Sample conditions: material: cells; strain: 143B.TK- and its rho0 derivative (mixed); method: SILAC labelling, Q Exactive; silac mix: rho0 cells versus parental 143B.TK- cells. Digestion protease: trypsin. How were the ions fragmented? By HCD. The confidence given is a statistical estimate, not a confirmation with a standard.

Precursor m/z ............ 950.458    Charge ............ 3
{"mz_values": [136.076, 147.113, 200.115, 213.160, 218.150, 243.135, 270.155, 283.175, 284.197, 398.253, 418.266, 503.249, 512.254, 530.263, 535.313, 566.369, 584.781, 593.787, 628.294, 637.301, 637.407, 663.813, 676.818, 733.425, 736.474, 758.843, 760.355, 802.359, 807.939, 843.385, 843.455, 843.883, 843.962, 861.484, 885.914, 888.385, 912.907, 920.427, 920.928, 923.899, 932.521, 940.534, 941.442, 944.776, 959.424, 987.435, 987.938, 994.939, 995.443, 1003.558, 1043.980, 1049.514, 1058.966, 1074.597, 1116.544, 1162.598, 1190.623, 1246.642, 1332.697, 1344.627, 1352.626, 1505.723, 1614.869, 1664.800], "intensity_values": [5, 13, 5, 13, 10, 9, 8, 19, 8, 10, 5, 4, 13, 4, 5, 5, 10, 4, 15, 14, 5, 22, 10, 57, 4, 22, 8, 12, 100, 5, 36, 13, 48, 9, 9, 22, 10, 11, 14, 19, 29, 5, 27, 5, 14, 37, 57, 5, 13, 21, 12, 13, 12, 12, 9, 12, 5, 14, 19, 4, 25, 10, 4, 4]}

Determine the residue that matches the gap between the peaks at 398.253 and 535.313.
Spacing 137.060 -> histidine (H), residue mass 137.059.

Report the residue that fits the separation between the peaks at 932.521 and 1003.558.
Spacing 71.037 -> alanine (A), residue mass 71.037.

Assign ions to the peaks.
147.11 [y1] | 418.27 [y4] | 733.43 [y7] | 861.48 [y8] | 932.52 [y9] | 1003.56 [y10] | 1074.60 [y11] | 1246.64 [y13] | 1505.72 [y16] | 200.12 [b1] | 398.25 [b3] | 535.31 [b4] | 512.25 [b10++] | 593.79 [b11++] | 637.30 [b12++] | 1344.63 [b13] | 758.84 [b15++] | 802.36 [b16++] | 888.39 [b18++] | 923.90 [b19++] | 959.42 [b20++] | 994.94 [b21++] | 1058.97 [b22++] | 503.25 [b10-H2O++] | 584.78 [b11-H2O++] | 628.29 [b12-H2O++] | 663.81 [b13-H2O++] | 944.78 [prec-NH3+++] | 136.08 [imm Y]

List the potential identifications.
1. [+43.0058]-RVVHASGDASYSAGDSGDAAAQPAFTGIK | confident

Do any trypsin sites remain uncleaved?
Yes; the enzyme missed 1, after R1.

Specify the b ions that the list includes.
b1, b3, b4, b10, b11, b12, b13, b15, b16, b18, b19, b20, b21 and b22.

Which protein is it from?
Band 4.1-like protein 3 (EPB41L3, Q9Y2J2), residues 862 to 890.

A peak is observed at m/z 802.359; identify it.
The signal at m/z 802.359 corresponds to b16++, namely the first 16 residues (RVVHASGDASYSAGDS), charge 2+.